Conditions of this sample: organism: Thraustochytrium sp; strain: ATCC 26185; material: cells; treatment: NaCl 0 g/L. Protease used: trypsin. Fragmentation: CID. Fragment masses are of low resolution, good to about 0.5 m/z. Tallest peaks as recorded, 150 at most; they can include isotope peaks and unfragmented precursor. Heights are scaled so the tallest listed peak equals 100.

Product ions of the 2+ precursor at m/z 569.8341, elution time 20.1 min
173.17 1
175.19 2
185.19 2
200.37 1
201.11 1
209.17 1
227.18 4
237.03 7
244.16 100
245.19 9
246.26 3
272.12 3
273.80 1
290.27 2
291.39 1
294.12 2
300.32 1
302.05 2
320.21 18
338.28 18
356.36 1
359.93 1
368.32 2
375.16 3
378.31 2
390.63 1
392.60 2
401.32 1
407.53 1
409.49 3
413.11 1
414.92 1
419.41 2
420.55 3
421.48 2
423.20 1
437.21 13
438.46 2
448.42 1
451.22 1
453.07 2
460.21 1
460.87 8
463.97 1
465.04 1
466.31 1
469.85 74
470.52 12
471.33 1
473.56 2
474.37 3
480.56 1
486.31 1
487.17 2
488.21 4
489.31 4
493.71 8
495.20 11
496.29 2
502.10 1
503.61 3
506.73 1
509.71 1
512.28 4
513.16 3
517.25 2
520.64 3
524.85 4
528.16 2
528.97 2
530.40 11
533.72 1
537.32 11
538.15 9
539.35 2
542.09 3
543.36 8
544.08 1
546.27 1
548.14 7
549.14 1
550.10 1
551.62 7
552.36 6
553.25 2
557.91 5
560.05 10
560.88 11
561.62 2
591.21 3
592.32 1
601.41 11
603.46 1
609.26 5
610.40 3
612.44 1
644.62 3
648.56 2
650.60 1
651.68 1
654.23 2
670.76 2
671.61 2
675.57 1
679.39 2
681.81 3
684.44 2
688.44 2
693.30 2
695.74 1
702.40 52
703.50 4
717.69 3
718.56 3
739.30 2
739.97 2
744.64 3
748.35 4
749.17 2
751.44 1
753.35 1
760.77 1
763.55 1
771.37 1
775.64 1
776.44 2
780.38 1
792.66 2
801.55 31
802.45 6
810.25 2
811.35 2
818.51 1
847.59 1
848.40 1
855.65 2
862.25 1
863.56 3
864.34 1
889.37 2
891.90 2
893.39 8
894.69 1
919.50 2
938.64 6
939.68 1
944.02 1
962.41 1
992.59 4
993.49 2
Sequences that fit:
1) SIHVTAGNLVK (confidence 0.99)
PTMs: none
Share of listed intensity explained: 40%
Cleavages seen: 7 of 10
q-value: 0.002
Measured neutral mass: 1137.654 Da
Annotated peaks:
ion	m/z
b3-H2O	320.21
b3	338.28
b4	437.21
y9-H2O^2	460.87
y9^2	469.85
y5	530.40
prec-H2O^2	560.88
y6	601.41
b6	609.26
y7-H2O	684.44
y7	702.40
y7+i	703.50
y8	801.55
y8+i	802.45
b9	893.39
y9	938.64
y9+i	939.68
b10	992.59
b10+i	993.49